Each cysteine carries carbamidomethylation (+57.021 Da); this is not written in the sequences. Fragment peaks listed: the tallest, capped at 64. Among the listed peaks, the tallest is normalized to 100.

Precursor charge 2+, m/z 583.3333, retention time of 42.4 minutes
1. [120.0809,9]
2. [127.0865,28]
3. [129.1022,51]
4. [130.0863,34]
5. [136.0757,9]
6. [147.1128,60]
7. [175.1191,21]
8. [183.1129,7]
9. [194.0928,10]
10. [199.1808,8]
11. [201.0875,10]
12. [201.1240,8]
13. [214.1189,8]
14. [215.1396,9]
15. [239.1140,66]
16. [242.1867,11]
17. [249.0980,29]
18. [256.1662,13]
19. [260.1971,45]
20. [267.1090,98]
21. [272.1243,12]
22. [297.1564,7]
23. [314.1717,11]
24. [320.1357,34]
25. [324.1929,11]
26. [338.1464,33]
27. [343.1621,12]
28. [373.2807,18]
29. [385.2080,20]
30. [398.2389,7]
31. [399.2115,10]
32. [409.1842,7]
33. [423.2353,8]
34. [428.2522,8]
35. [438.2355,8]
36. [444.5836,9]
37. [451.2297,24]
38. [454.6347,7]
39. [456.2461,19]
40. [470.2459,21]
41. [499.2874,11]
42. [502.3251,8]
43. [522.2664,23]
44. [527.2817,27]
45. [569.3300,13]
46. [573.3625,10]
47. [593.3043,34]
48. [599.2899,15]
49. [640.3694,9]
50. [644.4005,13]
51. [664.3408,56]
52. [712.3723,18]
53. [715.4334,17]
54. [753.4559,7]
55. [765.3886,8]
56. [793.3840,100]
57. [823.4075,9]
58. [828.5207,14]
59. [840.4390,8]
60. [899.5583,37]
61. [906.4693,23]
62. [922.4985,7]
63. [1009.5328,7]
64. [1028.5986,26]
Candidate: HEALAAAELLK (prob. 99%)
Elemental formula: C52H88N14O16
Mass error: +1.5 ppm
Matched intensity: 74%
Bonds covered: 10 of 10
Taxon: Homo sapiens
Precursor neutral mass: 1164.652 Da
Peak identities: 793.3840 [b8], 267.1090 [b2], 239.1140 [a2], 147.1128 [y1], 664.3408 [b7], 129.1022 [y1-H2O], 260.1971 [y2], 899.5583 [y9], 593.3043 [b6], 130.0863 [y1-NH3], 320.1357 [b3-H2O], 338.1464 [b3], 249.0980 [b2-H2O], 1028.5986 [y10], 451.2297 [b4], 906.4693 [b9], 522.2664 [b5], 385.2080 [int. EALA], 373.2807 [y3], 715.4334 [y7], 828.5207 [y8], 256.1662 [int. ALA], 644.4005 [y6], 343.1621 [int. AAAE], 272.1243 [int. AAE], 314.1717 [int. EAL], 242.1867 [y2-H2O], 201.0875 [int. EA], 573.3625 [y5], 214.1189 [int. AAA], 765.3886 [a8], 502.3251 [y4], 423.2353 [a4], 297.1564 [b6++]

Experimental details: The sample comes from Homo sapiens. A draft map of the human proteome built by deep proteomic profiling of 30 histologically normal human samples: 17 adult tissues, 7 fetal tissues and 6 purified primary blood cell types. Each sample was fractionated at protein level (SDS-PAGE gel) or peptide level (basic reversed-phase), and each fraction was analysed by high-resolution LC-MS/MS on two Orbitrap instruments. The sample: clinical group: histologically normal; time: adult; material: esophagus; extract: basic reversed-phase peptide fractionation; method: basic reversed-phase fractionation, LTQ Orbitrap Elite; fraction: 10. Fragmentation was carried out by HCD.